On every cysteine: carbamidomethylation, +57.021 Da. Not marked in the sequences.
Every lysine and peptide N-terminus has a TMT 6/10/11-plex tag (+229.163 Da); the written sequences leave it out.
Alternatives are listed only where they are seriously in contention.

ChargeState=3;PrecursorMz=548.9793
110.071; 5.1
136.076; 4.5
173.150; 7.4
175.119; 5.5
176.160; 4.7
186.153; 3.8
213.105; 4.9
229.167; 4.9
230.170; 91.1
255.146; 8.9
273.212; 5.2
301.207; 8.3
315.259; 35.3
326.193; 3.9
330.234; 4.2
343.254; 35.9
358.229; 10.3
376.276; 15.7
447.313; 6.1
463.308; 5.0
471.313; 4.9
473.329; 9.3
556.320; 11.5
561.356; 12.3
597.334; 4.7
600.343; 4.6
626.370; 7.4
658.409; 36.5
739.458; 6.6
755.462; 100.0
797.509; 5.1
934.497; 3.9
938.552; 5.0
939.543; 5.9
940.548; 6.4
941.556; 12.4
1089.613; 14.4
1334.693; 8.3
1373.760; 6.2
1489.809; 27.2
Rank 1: CLKNDLGNPR - 0.55
Precursor neutral mass: 1643.916 Da
Peak identities: y1 = 175.119, whole tag = 230.170, y2-17 = 255.146, y5 = 556.320, b5 = 1089.613, b8 = 1373.760

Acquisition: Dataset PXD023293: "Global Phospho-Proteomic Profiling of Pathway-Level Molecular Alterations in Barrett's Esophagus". The sample was prepared from Homo sapiens. Pilot study mapping proteome and phosphoproteome changes in Barrett's esophagus lesions versus paired adjacent normal squamous tissue and biopsies from non-Barrett's patients. Two cohorts of ten biopsies each (discovery, deeply fractionated; validation, shallow) were TMT-multiplexed, with phosphopeptide enrichment. The sample: material: esophageal biopsy; multiplexed: Barrett's esophagus, paired adjacent normal and non-Barrett's control biopsies. Digestion was done with trypsin. The instrument used was Q Exactive HF-X. Peaks come from MaxQuant's processed lists, in which most multiply charged fragments are given as 1+.